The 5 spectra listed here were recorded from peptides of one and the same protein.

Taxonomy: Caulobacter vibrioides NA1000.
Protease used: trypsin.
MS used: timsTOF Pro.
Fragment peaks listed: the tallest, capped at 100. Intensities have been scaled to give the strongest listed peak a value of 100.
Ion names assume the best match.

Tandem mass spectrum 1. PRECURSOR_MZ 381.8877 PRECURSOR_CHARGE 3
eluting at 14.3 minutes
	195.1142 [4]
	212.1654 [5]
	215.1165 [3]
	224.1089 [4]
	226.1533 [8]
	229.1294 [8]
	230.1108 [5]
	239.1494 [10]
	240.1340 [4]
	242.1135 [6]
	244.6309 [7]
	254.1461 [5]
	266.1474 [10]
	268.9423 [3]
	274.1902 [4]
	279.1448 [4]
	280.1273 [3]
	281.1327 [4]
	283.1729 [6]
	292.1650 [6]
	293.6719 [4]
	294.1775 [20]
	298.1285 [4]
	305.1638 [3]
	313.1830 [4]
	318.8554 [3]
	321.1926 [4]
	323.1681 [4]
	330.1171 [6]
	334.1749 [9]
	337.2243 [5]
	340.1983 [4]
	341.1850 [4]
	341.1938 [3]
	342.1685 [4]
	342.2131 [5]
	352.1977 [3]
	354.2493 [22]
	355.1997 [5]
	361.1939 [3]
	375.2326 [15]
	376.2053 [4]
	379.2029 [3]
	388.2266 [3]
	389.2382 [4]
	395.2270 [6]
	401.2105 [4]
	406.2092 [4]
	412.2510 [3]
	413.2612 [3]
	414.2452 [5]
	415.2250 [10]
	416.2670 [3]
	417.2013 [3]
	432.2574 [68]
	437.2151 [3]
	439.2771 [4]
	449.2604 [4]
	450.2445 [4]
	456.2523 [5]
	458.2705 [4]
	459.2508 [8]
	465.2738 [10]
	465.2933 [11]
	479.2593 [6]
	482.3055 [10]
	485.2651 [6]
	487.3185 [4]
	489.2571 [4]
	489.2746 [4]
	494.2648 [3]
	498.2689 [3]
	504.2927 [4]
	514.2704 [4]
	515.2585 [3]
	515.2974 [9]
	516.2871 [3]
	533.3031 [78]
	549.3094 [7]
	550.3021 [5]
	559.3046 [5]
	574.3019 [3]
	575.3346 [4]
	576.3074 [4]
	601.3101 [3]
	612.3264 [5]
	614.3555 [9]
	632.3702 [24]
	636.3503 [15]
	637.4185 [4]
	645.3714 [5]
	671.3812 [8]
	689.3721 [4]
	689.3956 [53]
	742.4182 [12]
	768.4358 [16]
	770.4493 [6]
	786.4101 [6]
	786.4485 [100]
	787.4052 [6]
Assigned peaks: 786.45 -> y8, 533.30 -> y5, 432.26 -> y4, 689.40 -> y7, 632.37 -> y6, 768.44 -> y8-H2O, 375.23 -> y3, 415.23 -> y4-NH3, 515.30 -> y5-H2O, 614.36 -> y6-H2O, 671.38 -> y7-H2O, 226.15 -> internal KP, 485.27 -> b10++, 355.20 -> internal PGVT, 414.25 -> y4-H2O, 230.11 -> b2, 274.19 -> y2, 340.20 -> b3-H2O, 341.19 -> b3-NH3, 376.21 -> precursor-NH3+++, 449.26 -> y9-NH3++, 494.26 -> b5-H2O, 516.29 -> y5-NH3
Matches: {"TQKPGVTGTVR": "99%"}

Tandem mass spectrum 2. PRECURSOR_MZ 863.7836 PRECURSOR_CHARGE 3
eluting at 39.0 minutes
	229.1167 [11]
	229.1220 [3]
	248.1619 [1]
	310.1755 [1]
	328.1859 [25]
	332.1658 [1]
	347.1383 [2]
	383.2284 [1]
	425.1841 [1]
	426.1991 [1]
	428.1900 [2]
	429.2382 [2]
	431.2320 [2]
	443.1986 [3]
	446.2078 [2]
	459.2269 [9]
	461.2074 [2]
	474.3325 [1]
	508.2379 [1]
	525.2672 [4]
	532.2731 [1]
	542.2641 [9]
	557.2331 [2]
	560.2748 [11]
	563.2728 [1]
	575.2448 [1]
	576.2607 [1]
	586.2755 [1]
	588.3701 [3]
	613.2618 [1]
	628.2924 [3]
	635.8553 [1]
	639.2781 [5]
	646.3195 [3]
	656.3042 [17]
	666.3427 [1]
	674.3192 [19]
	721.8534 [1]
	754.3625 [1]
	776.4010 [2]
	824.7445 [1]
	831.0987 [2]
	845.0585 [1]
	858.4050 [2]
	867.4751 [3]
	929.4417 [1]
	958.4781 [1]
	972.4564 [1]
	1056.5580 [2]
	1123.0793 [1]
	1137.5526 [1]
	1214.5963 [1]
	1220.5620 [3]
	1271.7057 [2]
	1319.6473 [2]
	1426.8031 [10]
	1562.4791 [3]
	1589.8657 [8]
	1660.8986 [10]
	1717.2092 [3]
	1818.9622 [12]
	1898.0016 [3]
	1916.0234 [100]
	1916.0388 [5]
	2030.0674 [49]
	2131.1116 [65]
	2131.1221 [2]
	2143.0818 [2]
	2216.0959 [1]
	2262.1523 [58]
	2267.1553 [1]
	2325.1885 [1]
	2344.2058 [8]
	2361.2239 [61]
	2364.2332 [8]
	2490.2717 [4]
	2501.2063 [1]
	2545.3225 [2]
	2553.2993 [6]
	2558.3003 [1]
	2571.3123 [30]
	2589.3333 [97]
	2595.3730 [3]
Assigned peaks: 1916.02 -> y19, 2589.33 -> precursor, 2131.11 -> y21, 2361.22 -> y23, 2262.15 -> y22, 2030.07 -> y20, 328.19 -> b3, 674.32 -> b6, 656.30 -> b6-H2O, 1818.96 -> y18, 560.27 -> b5, 229.12 -> b2, 1660.90 -> y16, 1426.80 -> y14, 542.26 -> b5-H2O, 459.23 -> b4, 1589.87 -> y15, 2344.21 -> y23-NH3, 2490.27 -> y24, 1898.00 -> y19-H2O, 646.32 -> a6, 588.37 -> y5, 347.14 -> internal MTN, 1319.65 -> b12, 858.41 -> b8, 431.23 -> a4, 446.21 -> internal VMTN, 461.21 -> internal EVMT, 635.86 -> y13++, 1123.08 -> y22-NH3++, 248.16 -> y2, 332.17 -> internal VMT, 929.44 -> b9, 310.18 -> b3-H2O, 474.33 -> y4
Matches: {"VEVMTNPSAAYRPDGSGGVINLITK": "99%"}

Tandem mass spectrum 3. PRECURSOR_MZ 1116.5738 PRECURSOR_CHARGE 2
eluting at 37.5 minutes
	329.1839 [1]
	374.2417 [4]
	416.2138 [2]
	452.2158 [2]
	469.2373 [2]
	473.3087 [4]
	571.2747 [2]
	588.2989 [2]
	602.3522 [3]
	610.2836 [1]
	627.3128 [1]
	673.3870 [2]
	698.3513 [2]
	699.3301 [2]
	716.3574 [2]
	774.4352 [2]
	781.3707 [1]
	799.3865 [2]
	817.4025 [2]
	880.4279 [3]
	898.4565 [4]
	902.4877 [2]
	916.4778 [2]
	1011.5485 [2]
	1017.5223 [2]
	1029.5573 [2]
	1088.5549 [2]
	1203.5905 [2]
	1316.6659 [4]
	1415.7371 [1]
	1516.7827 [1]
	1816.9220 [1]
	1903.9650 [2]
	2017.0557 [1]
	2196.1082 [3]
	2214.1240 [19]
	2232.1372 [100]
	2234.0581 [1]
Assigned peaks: 2232.14 -> precursor, 1316.67 -> y12, 374.24 -> y3, 473.31 -> y4, 898.46 -> b10-H2O, 602.35 -> y5, 588.30 -> b6, 1203.59 -> y11, 1088.55 -> y10, 916.48 -> b10, 799.39 -> b9-H2O, 817.40 -> b9, 699.33 -> b8-NH3, 571.27 -> b6-NH3, 1017.52 -> y9, 902.49 -> y8, 469.24 -> b5-H2O, 673.39 -> y6, 1029.56 -> b11, 716.36 -> b8, 1011.55 -> b11-H2O, 416.21 -> b4, 774.44 -> y7, 698.35 -> b8-H2O, 1903.97 -> y19, 1415.74 -> y13, 2017.06 -> y20, 1516.78 -> y14, 1816.92 -> y18, 627.31 -> b7-H2O, 329.18 -> b3
Matches: {"QSLSATGATVLDADQTAEVLNK": "99%"}

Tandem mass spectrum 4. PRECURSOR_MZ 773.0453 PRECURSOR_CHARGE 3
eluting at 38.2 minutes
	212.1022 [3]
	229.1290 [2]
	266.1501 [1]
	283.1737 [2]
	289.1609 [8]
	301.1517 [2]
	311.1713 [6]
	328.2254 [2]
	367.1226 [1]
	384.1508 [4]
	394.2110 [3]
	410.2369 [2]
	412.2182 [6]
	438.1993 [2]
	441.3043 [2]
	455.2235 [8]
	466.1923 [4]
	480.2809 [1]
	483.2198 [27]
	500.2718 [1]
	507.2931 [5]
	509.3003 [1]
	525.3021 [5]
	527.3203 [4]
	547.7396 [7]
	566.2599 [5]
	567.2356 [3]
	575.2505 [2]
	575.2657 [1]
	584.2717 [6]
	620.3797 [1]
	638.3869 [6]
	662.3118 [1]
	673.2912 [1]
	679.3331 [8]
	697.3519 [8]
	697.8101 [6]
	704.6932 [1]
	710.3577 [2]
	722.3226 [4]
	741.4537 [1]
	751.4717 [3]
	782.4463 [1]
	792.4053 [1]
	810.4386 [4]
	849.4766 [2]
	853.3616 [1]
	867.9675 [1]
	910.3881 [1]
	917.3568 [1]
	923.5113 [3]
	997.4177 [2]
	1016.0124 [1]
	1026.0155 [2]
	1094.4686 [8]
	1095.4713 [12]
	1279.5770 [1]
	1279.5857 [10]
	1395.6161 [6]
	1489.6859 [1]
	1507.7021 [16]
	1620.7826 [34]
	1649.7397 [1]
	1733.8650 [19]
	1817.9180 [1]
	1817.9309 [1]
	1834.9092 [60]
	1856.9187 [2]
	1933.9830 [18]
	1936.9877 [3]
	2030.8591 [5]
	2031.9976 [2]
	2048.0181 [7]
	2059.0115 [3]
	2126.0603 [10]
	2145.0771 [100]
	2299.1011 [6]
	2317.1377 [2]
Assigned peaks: 2145.08 -> y20, 1834.91 -> y17, 1620.78 -> y15, 483.22 -> b5, 1733.87 -> y16, 1933.98 -> y18, 1507.70 -> y14, 1279.59 -> y12, 455.22 -> a5, 1094.47 -> y10, 697.35 -> b7, 289.16 -> y2, 679.33 -> b7-H2O, 547.74 -> y10++, 2048.02 -> y19, 412.22 -> internal PNVT, 311.17 -> internal PNV, 638.39 -> internal PNVTIL, 584.27 -> b6, 697.81 -> y13++, 525.30 -> internal PNVTI, 566.26 -> b6-H2O, 384.15 -> b4, 466.19 -> b5-NH3, 722.32 -> y6, 810.44 -> b8, 212.10 -> internal PN, 923.51 -> b9, 567.24 -> b6-NH3, 997.42 -> y9, 1856.92 -> b18, 328.23 -> internal TIL, 441.30 -> internal TILI, 575.25 -> y5, 301.15 -> internal DGK, 2317.14 -> precursor, 1489.69 -> y14-H2O, 367.12 -> b4-NH3, 853.36 -> y7, 910.39 -> y8, 1016.01 -> y19-NH3++, 782.45 -> a8
Matches: {"GDPNVTILIDGKPSGMFNGDNR": "99%"}

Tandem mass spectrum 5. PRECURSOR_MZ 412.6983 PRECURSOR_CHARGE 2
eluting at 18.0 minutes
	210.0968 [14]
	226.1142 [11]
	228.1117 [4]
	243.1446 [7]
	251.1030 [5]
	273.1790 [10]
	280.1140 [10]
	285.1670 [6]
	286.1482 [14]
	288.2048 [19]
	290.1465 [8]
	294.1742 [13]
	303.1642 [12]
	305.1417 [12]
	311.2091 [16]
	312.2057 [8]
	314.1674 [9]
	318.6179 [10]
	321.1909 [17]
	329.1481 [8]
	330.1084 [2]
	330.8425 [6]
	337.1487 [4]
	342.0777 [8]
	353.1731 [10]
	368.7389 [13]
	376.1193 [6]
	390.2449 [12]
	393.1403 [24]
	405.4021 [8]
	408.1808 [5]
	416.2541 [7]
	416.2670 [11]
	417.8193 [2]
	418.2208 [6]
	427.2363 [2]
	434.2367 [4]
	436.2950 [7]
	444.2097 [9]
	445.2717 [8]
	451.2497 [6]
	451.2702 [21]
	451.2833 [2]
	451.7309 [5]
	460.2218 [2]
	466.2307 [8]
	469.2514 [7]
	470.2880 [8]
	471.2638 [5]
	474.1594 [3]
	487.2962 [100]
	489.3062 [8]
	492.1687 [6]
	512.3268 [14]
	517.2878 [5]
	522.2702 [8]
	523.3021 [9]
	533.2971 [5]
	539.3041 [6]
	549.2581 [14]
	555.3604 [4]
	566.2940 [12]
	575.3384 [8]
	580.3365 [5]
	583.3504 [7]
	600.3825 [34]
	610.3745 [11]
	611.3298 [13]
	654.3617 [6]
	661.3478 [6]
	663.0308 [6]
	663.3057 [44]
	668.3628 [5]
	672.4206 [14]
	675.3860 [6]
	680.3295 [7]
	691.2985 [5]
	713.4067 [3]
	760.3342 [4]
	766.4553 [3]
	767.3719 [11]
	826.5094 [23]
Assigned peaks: 663.31 -> y5-NH3, 451.27 -> y3, 288.20 -> y2, 549.26 -> y4-NH3, 566.29 -> y4, 767.37 -> y6, 680.33 -> y5, 434.24 -> y3-NH3
Matches: {"GSNDYLR": "99%"}

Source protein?
TonB-dependent receptor (CCNA_00858, A0A0H3C6P3).

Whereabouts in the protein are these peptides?
GDPNVTILIDGKPSGMFNGDNR (107-128), VEVMTNPSAAYRPDGSGGVINLITK (143-167), TQKPGVTGTVR (169-179), QSLSATGATVLDADQTAEVLNK (223-244), GSNDYLR (463-469).

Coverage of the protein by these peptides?
The protein has 737 residues and they cover 87 of them (12%).